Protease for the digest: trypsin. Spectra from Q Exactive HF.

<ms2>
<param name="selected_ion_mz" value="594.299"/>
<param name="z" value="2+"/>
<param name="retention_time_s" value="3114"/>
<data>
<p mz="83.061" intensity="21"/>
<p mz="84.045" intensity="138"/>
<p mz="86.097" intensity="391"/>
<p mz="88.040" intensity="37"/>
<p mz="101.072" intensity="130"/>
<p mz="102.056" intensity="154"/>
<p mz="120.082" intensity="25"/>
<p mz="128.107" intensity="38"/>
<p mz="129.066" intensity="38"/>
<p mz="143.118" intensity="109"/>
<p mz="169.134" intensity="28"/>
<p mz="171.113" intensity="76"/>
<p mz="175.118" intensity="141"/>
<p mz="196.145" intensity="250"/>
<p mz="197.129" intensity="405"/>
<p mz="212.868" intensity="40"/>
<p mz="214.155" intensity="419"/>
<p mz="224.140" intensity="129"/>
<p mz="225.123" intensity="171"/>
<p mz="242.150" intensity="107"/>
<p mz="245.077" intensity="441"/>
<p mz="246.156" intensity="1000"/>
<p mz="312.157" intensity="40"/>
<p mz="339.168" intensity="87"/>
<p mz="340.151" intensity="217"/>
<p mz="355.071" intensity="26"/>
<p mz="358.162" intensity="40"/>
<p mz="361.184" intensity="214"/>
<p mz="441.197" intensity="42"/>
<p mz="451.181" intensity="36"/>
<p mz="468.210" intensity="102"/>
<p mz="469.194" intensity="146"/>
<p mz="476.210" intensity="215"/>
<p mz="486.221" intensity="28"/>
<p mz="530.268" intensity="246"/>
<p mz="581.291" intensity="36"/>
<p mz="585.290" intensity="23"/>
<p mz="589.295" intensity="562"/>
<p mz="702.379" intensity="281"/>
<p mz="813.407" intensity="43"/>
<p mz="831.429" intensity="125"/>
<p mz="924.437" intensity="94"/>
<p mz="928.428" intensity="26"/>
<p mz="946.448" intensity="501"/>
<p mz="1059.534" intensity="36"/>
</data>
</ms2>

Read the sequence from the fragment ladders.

Precursor at m/z 594.299 and 2+, hence neutral mass 1186.583 Da.

Reading the y ions from the C-terminus, with water plus a proton (19.018) as the start:
y1 175.118: +156.100 = R
y2 246.156: +71.038 = A
y3 361.184: +115.028 = D
y4 476.210: +115.026 = D
y5 589.295: +113.085 = L/I
y6 702.379: +113.084 = L/I
y7 831.429: +129.050 = E
y8 946.448: +115.019 = D
y9 1059.534: +113.086 = L/I
Last y ion to MH+: 128.06 = Q

The b-ion series, read from the N-terminus, with a start of 1.007 (one proton):
b2 242.150: +241.143 = tentatively L/I + Q, order unknown
b4 486.221: +244.071 = tentatively D + E, or M(+15.99) + P, order unknown

The peptide QLDEIIDDAR is the match, with a theoretical mass of 1186.583 Da. The ladders do not distinguish L from I.

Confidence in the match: 99%
Peaks accounted for:
84.045 → Imm-E-H2O
86.097 → Imm-L/I
88.040 → Imm-D
101.072 → a1
102.056 → Imm-E
175.118 → y1
214.155 → a2
224.140 → b2-H2O
225.123 → b2-NH3
242.150 → b2
245.077 → internal-DE
246.156 → y2
339.168 → b3-H2O
340.151 → b3-NH3
358.162 → internal-LDE
361.184 → y3
468.210 → b4-H2O
469.194 → b4-NH3
476.210 → y4
486.221 → b4
530.268 → y9²⁺
581.291 → b5-H2O
585.290 → prec-H2O²⁺
589.295 → y5
702.379 → y6
813.407 → y7-H2O
831.429 → y7
924.437 → b8-H2O
946.448 → y8
1059.534 → y9